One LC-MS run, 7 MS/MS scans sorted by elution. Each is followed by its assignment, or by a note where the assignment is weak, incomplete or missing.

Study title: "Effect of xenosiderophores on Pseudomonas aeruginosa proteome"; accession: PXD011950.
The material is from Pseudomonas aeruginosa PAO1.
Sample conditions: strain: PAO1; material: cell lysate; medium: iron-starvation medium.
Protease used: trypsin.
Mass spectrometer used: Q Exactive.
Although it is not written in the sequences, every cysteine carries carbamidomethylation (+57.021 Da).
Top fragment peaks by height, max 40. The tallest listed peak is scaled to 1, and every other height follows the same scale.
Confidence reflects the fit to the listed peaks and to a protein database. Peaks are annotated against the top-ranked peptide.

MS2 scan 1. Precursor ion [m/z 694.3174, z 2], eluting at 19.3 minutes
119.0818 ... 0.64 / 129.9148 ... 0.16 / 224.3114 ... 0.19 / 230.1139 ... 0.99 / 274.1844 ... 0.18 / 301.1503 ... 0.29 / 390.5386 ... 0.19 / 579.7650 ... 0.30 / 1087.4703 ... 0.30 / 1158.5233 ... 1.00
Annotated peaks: 230.11 b2 | 301.15 b3 | 579.77 y10++ | 1158.52 y10
Match: TQAEQQHDATMK, uncertain, 60%
Observed mass: 1386.620 Da

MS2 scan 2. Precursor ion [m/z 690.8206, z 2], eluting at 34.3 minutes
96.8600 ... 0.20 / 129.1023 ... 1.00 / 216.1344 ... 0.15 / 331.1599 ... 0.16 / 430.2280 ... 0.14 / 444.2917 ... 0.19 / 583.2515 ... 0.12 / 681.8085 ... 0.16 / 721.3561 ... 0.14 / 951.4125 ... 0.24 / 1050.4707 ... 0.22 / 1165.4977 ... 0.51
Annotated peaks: 129.10 y1-H2O | 216.13 b2 | 331.16 b3 | 430.23 b4 | 583.25 y10++ | 681.81 precursor-H2O++ | 721.36 y6 | 951.41 y8 | 1050.47 y9 | 1165.50 y10
Match: SKDVDDEKDAMK, probable, 90%
Chemical formula: C55H93N15O24S
Error: +2.0 ppm
Protein: Small ribosomal subunit protein bS1 (rpsA, Q9HZ71)
Species: Pseudomonas aeruginosa
Observed mass: 1379.627 Da

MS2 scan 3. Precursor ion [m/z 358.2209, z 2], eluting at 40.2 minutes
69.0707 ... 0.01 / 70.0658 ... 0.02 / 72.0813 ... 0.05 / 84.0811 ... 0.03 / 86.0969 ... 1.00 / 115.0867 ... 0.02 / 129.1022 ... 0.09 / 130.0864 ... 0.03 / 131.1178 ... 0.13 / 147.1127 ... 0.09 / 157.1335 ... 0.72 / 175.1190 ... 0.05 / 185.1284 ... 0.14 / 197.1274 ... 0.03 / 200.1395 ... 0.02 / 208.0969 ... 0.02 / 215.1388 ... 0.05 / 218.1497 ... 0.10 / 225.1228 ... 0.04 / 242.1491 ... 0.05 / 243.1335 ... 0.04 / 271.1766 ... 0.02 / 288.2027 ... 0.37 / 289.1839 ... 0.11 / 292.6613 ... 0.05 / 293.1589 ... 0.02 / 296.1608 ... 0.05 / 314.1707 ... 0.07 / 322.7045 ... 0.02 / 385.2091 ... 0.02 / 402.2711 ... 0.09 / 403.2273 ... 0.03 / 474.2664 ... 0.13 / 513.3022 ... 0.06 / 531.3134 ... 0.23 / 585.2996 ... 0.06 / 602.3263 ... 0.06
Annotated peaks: 84.08 imm K-NH3 | 86.10 imm L/I | 129.10 y1-H2O | 130.09 y1-NH3 | 147.11 y1 | 157.13 a2 | 185.13 b2 | 200.14 y2-H2O | 215.14 internal IE-CO | 218.15 y2 | 225.12 internal IE-H2O | 243.13 internal IE | 271.18 y3-H2O | 289.18 y3 | 296.16 b3-H2O | 314.17 b3 | 322.70 y6++ | 385.21 internal EIAA | 402.27 y4 | 513.30 y5-H2O | 531.31 y5
Match: AIEIAAK, secure, 99%
Chemical formula: C32H58N8O10
Error: -0.5 ppm
Protein: Probable DNA binding protein (PA3940, Q9HX76)
Species: Pseudomonas aeruginosa
Observed mass: 714.427 Da
Further peaks fit a co-eluting peptide: LAGADIR/2 at m/z 358.21, with 175.12 y1 | 242.15 b3 | 288.20 y2 | 403.23 y3 | 474.27 y4 | 602.33 y6

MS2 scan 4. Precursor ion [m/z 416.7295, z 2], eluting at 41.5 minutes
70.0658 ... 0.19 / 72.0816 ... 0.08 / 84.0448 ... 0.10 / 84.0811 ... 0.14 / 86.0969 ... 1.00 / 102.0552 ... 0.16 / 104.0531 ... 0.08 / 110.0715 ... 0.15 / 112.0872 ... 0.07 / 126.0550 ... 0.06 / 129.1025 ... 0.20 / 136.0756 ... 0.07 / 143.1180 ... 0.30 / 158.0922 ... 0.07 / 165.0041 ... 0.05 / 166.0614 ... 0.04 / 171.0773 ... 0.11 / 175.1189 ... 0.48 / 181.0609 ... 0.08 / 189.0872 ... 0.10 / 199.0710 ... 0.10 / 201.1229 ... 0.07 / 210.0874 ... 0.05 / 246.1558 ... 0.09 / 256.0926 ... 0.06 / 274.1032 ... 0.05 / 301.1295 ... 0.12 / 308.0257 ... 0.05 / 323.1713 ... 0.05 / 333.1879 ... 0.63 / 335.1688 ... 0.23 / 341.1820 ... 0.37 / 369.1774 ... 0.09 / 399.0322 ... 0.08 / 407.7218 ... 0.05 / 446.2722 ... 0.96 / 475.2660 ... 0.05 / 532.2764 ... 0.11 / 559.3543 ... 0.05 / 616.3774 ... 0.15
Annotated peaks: 84.04 imm E-H2O | 86.10 imm L/I | 102.06 a1 | 112.09 imm R-NH3 | 158.09 y1-NH3 | 175.12 y1 | 189.09 a2 | 199.07 b2-H2O | 201.12 internal IS | 246.16 y2 | 256.09 b3-H2O | 274.10 b3 | 333.19 y3 | 369.18 b4-H2O | 407.72 precursor-H2O++ | 446.27 y4 | 559.35 y5 | 616.38 y6
Match: ESGIISAR, secure, 99%
Chemical formula: C34H61N11O13
Error: -0.7 ppm
Protein: Transcriptional antiactivator ExsD (exsD, Q9I321)
Species: Pseudomonas aeruginosa
Observed mass: 831.444 Da

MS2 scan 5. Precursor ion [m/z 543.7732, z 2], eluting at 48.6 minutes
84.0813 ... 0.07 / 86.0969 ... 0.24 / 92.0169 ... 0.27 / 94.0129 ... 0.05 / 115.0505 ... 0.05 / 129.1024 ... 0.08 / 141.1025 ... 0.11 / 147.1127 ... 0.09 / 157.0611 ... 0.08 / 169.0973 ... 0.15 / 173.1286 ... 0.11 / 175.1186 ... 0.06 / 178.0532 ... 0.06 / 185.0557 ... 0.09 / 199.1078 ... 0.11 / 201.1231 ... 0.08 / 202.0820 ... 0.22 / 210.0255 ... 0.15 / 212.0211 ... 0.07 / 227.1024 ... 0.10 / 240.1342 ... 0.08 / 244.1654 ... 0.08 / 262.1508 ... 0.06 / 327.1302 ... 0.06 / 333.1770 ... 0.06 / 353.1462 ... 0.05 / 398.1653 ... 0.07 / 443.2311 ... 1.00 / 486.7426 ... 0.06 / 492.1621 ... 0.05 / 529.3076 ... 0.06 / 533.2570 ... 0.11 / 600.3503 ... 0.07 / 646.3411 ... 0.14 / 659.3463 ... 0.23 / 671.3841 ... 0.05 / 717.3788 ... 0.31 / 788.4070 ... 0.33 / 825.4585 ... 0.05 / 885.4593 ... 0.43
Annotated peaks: 84.08 imm K-NH3 | 86.10 imm L/I | 129.10 y1-H2O | 141.10 internal PA-CO | 147.11 y1 | 169.10 internal PA | 185.06 b2-NH3 | 202.08 b2 | 240.13 internal PAA | 333.18 y3 | 353.15 b4-NH3 | 533.26 y5 | 646.34 y6 | 717.38 y7 | 788.41 y8 | 885.46 y9
Match: SNPAALAEGEK, secure, 99%
Chemical formula: C45H75N13O18
Error: -3.2 ppm
Protein: DNA-binding dual transcriptional regulator OmpR (amgR, Q9HTY9)
Species: Pseudomonas aeruginosa
Observed mass: 1085.532 Da

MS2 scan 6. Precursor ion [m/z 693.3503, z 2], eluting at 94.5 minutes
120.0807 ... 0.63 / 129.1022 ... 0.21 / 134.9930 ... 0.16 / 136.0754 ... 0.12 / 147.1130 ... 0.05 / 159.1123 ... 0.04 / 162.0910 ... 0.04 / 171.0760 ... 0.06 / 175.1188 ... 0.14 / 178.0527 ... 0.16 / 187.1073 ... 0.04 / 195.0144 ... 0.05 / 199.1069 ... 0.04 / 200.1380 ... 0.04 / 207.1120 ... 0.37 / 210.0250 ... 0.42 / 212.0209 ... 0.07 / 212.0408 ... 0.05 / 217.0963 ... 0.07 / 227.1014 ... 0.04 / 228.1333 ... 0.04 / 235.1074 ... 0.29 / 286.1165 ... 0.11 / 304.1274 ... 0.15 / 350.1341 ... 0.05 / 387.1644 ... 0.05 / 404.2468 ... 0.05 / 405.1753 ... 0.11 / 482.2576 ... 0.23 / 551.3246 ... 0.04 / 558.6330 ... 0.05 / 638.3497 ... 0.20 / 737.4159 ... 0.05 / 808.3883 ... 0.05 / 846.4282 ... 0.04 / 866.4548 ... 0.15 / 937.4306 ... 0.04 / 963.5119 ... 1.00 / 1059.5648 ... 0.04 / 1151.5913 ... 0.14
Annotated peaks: 120.08 imm F | 129.10 y1-H2O | 147.11 y1 | 159.11 internal VS-CO | 187.11 internal VS | 199.11 internal TP | 207.11 a2 | 217.10 b2-H2O | 227.10 internal PE | 235.11 b2 | 304.13 b3-H2O | 404.25 y4 | 405.18 b4-H2O | 482.26 y9++ | 551.32 y5 | 638.35 y6 | 737.42 y7 | 866.45 y8 | 963.51 y9 | 1151.59 y11
Match: FSSTPEVSFSGLK, secure, 99%
Chemical formula: C63H96N14O21
Error: -1.0 ppm
Protein: FecR protein domain-containing protein (PA4035, Q9HWZ2)
Species: Pseudomonas aeruginosa
Observed mass: 1384.686 Da

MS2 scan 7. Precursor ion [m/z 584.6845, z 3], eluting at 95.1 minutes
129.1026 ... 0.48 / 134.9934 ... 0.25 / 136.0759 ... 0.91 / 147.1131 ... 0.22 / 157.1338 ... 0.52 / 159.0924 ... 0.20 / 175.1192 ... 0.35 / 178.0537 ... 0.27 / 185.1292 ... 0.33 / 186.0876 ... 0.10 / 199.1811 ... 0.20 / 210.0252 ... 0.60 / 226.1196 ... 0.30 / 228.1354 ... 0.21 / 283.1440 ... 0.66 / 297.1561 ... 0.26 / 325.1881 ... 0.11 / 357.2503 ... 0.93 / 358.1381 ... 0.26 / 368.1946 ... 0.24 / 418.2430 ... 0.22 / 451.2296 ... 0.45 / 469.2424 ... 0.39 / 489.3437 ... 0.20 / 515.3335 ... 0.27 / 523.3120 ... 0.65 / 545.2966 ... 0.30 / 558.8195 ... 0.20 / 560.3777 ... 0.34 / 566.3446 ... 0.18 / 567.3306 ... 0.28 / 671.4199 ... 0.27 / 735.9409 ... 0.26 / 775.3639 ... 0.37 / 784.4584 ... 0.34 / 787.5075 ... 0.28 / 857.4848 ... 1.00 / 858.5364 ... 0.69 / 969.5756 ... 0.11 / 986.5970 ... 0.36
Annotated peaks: 129.10 y1-H2O | 147.11 y1 | 157.13 a2 | 185.13 b2 | 226.12 internal APG | 297.16 internal APGA | 368.19 internal PGAAA | 469.24 internal PGAAAT | 489.34 y4 | 523.31 y16+++ | 560.38 y5 | 735.94 y15++ | 784.46 y16++ | 787.51 y7 | 858.54 y8 | 969.58 y9-NH3 | 986.60 y9
Match: LAPGAAATIQANLATLKK, probable, 90%
Chemical formula: C78H138N22O23
Error: +0.7 ppm
Protein: Metal ABC transporter substrate-binding protein (PA2410, Q9I171)
Species: Pseudomonas aeruginosa
Observed mass: 1751.032 Da